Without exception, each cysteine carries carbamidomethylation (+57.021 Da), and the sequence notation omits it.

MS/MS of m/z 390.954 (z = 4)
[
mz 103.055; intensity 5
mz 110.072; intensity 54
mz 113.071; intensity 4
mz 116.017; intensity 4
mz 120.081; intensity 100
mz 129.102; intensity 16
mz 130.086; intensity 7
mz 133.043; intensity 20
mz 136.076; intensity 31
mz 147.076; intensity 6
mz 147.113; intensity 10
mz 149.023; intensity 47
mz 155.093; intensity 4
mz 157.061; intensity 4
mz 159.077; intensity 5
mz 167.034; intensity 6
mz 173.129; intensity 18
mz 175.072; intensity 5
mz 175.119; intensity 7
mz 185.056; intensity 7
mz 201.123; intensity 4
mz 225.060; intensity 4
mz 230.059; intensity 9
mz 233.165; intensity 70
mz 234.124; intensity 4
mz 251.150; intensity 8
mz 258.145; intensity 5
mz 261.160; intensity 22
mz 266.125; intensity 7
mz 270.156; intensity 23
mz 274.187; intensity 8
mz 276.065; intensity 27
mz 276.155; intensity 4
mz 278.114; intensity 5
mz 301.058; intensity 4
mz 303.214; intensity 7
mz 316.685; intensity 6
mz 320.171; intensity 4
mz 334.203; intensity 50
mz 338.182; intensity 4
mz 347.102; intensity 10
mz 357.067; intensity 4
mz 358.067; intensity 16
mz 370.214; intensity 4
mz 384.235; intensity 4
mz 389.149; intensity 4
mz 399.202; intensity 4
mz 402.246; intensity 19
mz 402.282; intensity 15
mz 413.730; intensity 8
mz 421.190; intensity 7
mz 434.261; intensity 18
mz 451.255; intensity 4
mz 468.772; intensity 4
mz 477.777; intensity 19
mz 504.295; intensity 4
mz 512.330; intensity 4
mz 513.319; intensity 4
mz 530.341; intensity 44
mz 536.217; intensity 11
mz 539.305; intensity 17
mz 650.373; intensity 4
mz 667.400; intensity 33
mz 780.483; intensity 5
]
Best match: FICDASSLHQVRK [0.99]
Formula: C67H109N21O20S; Theoretical neutral mass: 1559.7878 Da; Share of listed intensity explained: 71%; Bonds covered: 11 of 12; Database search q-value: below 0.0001
Peaks accounted for:
[
mz 103.055; intensity 5; assignment none
mz 110.072; intensity 54; assignment Imm-H
mz 113.071; intensity 4; assignment none
mz 116.017; intensity 4; assignment none
mz 120.081; intensity 100; assignment Imm-F
mz 129.102; intensity 16; assignment y1-H2O
mz 130.086; intensity 7; assignment y1-NH3
mz 133.043; intensity 20; assignment Imm-C(cam)
mz 136.076; intensity 31; assignment none
mz 147.076; intensity 6; assignment int(SS-CO)
mz 147.113; intensity 10; assignment y1
mz 149.023; intensity 47; assignment none
mz 155.093; intensity 4; assignment none
mz 157.061; intensity 4; assignment int(SS-H2O)
mz 159.077; intensity 5; assignment int(AS)
mz 167.034; intensity 6; assignment none
mz 173.129; intensity 18; assignment int(SL-CO)
mz 175.072; intensity 5; assignment int(SS)
mz 175.119; intensity 7; assignment none
mz 185.056; intensity 7; assignment none
mz 201.123; intensity 4; assignment int(SL)
mz 225.060; intensity 4; assignment none
mz 230.059; intensity 9; assignment none
mz 233.165; intensity 70; assignment a2
mz 234.124; intensity 4; assignment none
mz 251.150; intensity 8; assignment int(LH)
mz 258.145; intensity 5; assignment none
mz 261.160; intensity 22; assignment b2
mz 266.125; intensity 7; assignment int(HQ)
mz 270.156; intensity 23; assignment none
mz 274.187; intensity 8; assignment none
mz 276.065; intensity 27; assignment int(CD)
mz 276.155; intensity 4; assignment none
mz 278.114; intensity 5; assignment none
mz 301.058; intensity 4; assignment none
mz 303.214; intensity 7; assignment y2
mz 316.685; intensity 6; assignment none
mz 320.171; intensity 4; assignment int(SLH-H2O)
mz 334.203; intensity 50; assignment y5++
mz 338.182; intensity 4; assignment int(SLH)
mz 347.102; intensity 10; assignment int(CDA)
mz 357.067; intensity 4; assignment none
mz 358.067; intensity 16; assignment none
mz 370.214; intensity 4; assignment none
mz 384.235; intensity 4; assignment int(QVR)
mz 389.149; intensity 4; assignment int(ICD)
mz 399.202; intensity 4; assignment none
mz 402.246; intensity 19; assignment none
mz 402.282; intensity 15; assignment y3
mz 413.730; intensity 8; assignment none
mz 421.190; intensity 7; assignment b3
mz 434.261; intensity 18; assignment y7++
mz 451.255; intensity 4; assignment none
mz 468.772; intensity 4; assignment y8-H2O++
mz 477.777; intensity 19; assignment y8++
mz 504.295; intensity 4; assignment y9-H2O++
mz 512.330; intensity 4; assignment y4-H2O
mz 513.319; intensity 4; assignment y4-NH3
mz 530.341; intensity 44; assignment y4
mz 536.217; intensity 11; assignment b4
mz 539.305; intensity 17; assignment none
mz 650.373; intensity 4; assignment y5-NH3
mz 667.400; intensity 33; assignment y5
mz 780.483; intensity 5; assignment y6
]

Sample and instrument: Sample from Mus musculus. Sample details: fraction: SAX fraction pH 11. The protein sample was treated with trypsin for digestion. The fragments were produced by HCD.